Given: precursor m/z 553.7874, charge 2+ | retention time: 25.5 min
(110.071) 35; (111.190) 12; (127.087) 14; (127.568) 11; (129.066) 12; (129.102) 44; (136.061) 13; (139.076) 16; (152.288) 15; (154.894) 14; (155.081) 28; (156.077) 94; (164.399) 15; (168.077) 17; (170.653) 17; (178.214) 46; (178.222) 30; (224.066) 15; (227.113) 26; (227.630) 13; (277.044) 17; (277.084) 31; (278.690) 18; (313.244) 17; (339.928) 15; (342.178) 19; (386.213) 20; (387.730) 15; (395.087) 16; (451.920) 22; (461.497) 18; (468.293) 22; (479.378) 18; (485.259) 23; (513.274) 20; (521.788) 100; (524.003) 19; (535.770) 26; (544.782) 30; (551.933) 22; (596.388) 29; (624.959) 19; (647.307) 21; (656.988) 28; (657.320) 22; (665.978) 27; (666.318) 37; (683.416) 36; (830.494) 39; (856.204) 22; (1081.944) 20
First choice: M(ox)EFSKIKAH
Confidence: 99%
Formula: C49H79N13O14S; Error: +1.1 ppm; Matched intensity: 35%; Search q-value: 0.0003; Source protein: Hepatic sodium/bile acid cotransporter (SLC10A1, Q14973); Taxon: Homo sapiens; Neutral mass: 1105.560 Da
Labelled peaks: {"110.071": "imm(H)", "156.077": "y1", "227.113": "y2", "277.084": "b2", "468.293": "y4", "521.788": "prec-CH4SO^2+", "544.782": "prec-H2O^2+", "596.388": "y5", "683.416": "y6", "830.494": "y7"}

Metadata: The material is from Homo sapiens. Conditions of this sample: extract: HLA-I bound peptides (immunoprecipitation). Protease: none. Acquired on Orbitrap Fusion Lumos with HCD.